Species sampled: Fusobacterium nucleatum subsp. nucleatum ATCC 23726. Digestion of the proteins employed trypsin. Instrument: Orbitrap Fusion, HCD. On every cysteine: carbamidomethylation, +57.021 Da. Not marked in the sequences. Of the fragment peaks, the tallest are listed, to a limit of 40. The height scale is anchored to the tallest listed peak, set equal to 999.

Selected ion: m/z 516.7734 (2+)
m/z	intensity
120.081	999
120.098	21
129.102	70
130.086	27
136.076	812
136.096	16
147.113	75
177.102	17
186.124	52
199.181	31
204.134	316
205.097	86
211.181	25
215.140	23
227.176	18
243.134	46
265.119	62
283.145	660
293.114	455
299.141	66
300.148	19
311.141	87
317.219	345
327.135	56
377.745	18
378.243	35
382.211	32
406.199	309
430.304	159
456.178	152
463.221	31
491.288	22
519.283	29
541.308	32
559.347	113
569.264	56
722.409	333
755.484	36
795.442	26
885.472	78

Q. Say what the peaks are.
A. 120.08 -> immonium F | 129.10 -> y1-H2O | 130.09 -> y1-NH3 | 136.08 -> immonium Y | 147.11 -> y1 | 186.12 -> y2-H2O | 199.18 -> internal II-CO | 204.13 -> y2 | 215.14 -> internal EI-CO | 227.18 -> internal II | 243.13 -> internal EI | 265.12 -> internal YE-CO | 283.15 -> a2 | 293.11 -> internal YE | 299.14 -> internal YY-CO | 311.14 -> b2 | 317.22 -> y3 | 327.14 -> internal YY | 406.20 -> internal YEI | 430.30 -> y4 | 456.18 -> internal YYE | 519.28 -> internal YEII | 559.35 -> y5 | 569.26 -> internal YYEI | 722.41 -> y6 | 885.47 -> y7

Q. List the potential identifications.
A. FYYEIIGK [very high, 99%]

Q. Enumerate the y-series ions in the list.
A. y1, y2, y3, y4, y5, y6 and y7.